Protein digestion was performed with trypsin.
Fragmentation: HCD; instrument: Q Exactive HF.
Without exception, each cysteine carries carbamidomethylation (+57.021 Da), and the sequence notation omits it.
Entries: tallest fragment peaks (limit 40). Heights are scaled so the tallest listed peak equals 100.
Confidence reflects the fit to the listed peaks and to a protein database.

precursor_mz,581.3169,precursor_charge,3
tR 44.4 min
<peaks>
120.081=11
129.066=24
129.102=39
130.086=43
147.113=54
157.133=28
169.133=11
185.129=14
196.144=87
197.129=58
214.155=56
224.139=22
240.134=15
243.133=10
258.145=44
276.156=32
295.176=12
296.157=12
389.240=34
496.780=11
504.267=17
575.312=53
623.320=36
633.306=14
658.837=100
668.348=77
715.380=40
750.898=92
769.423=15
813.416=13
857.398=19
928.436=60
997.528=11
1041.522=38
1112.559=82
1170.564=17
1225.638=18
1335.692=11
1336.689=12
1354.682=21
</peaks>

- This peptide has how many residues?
  It contains 15 residues.

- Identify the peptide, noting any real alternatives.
  1. QIALALRDEVEDLEK (confidence 99%)

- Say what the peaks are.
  {"147.11": "y1", "276.16": "y2", "389.24": "y3", "504.27": "y4", "633.31": "y5", "623.32": "y10++", "658.84": "y11++", "715.38": "y12++", "750.90": "y13++", "129.10": "y1-H2O", "130.09": "y1-NH3", "258.15": "y2-H2O", "224.14": "b2-H2O", "295.18": "b3-H2O", "296.16": "b3-NH3", "496.78": "b9-H2O++", "1335.69": "b12-H2O", "668.35": "b12-H2O++", "214.16": "a2", "575.31": "prec-H2O+++", "157.13": "int IA-CO", "185.13": "int IA", "243.13": "int LE", "1336.69": "b12-H2O M+1"}